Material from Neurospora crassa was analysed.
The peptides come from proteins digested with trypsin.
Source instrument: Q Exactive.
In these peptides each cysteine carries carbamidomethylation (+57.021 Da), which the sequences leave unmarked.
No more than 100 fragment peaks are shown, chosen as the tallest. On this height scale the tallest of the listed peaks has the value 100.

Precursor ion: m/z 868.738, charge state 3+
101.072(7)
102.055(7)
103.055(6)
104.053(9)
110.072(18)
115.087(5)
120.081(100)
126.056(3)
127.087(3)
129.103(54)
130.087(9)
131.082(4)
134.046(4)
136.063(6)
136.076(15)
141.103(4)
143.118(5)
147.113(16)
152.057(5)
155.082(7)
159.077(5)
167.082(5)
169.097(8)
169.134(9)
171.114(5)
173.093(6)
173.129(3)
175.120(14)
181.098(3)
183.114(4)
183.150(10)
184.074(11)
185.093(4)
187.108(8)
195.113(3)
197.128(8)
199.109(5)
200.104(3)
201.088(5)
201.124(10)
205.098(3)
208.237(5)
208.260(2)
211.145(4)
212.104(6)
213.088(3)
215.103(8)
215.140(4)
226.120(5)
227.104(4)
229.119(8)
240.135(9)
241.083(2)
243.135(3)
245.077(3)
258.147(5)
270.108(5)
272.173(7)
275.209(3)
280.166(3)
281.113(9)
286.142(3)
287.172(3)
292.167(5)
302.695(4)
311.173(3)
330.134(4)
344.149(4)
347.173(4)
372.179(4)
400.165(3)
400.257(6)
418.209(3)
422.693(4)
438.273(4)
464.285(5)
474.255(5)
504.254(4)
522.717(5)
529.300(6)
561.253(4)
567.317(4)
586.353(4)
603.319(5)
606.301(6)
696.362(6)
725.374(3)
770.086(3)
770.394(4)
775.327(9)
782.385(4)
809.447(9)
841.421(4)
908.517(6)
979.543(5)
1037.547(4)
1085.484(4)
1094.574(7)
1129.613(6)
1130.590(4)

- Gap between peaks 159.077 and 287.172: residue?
  Measured gap 128.095 versus residue mass 128.095: a match to lysine (K).

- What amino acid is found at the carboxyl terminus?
  It is lysine (K).

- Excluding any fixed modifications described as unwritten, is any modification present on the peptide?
  Yes; phosphorylation on S7.

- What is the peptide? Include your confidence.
  SAKIEGS(ph)DAEDVDLDAVLEEYKK
Est. probability: 0.99
Not ruled out: none close

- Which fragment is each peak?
  y(1) (147.113); y(2) (275.209); y(3) (438.273); y(4) (567.317); y(5) (696.362); y(6) (809.447); y(7) (908.517); y(8) (979.543); y(9) (1094.574); b(2) (159.077); b(3) (287.172); b(4) (400.257); b(5) (529.300); y(1)-H2O (129.103); y(1)-NH3 (130.087); b(11)-H3PO4 (1085.484); a(2) (131.082); E immonium (102.055); Y immonium (136.076)

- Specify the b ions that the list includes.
  b2, b3, b4 and b5.

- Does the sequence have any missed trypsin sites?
  The chain stayed uncut after K3 and K22, which makes 2.

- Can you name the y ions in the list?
  y1, y2, y3, y4, y5, y6, y7, y8 and y9.

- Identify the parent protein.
  Kelch repeat-containing protein (NCU09227, Q7S395), residues 35 to 57.